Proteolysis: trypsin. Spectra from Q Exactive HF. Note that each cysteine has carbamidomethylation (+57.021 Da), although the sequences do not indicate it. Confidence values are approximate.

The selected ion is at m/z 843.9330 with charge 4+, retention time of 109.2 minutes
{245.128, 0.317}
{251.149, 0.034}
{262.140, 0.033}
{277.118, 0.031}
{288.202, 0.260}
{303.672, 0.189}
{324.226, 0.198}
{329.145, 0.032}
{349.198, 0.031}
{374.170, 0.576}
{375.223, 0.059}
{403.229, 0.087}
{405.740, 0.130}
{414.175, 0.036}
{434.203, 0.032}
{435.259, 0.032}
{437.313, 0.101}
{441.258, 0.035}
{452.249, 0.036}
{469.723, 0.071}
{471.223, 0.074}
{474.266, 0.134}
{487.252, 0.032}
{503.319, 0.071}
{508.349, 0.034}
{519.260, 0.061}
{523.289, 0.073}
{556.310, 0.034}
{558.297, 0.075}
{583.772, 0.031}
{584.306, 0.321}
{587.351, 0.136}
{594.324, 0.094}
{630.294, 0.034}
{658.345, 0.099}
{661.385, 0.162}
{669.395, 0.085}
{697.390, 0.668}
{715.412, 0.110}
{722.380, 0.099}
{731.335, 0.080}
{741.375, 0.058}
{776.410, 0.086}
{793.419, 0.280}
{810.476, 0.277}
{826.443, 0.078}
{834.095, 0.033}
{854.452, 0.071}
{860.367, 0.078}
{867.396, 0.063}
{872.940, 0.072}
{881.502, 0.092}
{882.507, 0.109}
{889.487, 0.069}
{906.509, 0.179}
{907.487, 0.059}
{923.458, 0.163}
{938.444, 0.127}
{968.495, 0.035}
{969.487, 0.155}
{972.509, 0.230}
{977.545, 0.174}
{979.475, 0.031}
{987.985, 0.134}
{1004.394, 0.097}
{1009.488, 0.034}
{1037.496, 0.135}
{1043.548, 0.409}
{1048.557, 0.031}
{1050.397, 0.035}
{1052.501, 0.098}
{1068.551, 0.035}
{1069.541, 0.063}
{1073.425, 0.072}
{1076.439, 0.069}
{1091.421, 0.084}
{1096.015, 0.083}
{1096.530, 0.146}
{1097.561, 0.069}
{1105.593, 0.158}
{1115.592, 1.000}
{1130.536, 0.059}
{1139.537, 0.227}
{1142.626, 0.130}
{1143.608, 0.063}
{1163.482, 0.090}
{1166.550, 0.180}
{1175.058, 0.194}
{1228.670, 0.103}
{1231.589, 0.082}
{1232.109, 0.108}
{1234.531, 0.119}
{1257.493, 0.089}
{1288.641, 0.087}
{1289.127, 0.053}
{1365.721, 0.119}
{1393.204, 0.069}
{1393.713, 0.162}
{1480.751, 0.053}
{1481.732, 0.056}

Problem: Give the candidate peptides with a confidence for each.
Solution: TIPFEPILLASSEETTYDHIPEIDSAKIDK, 0.99

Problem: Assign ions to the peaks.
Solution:
* 262.140 = y2
* 324.226 = internal-PIL
* 374.170 = internal-PFE
* 375.223 = y3
* 437.313 = internal-PILL
* 471.223 = internal-PFEP
* 487.252 = internal-IPFE
* 503.319 = y4
* 508.349 = internal-PILLA
* 558.297 = y10^2+
* 584.306 = internal-PFEPI
* 661.385 = y6
* 697.390 = internal-PFEPIL
* 776.410 = y7
* 872.940 = y15^2+
* 889.487 = y8
* 923.458 = y16^2+
* 979.475 = y17-NH3^2+
* 987.985 = y17^2+
* 1052.501 = y18^2+
* 1096.015 = y19^2+
* 1097.561 = y10-H2O
* 1115.592 = y10
* 1130.536 = y20-H2O^2+
* 1139.537 = y20^2+
* 1166.550 = y21-NH3^2+
* 1175.058 = y21^2+
* 1228.670 = y11
* 1231.589 = y22^2+
* 1365.721 = y12
* 1393.204 = y25^2+
* 1393.713 = y25^2+ isotope
* 1480.751 = y13
Probable second peptide in the scan: EHFPEVQAVEMEGAAIAQAAYAAK, 3+, precursor 844.41. Ions: b3 414.175, y4 452.249, y6 594.324, y7 722.380, y8 793.419, b7 867.396, b9 1037.496, y12 1105.593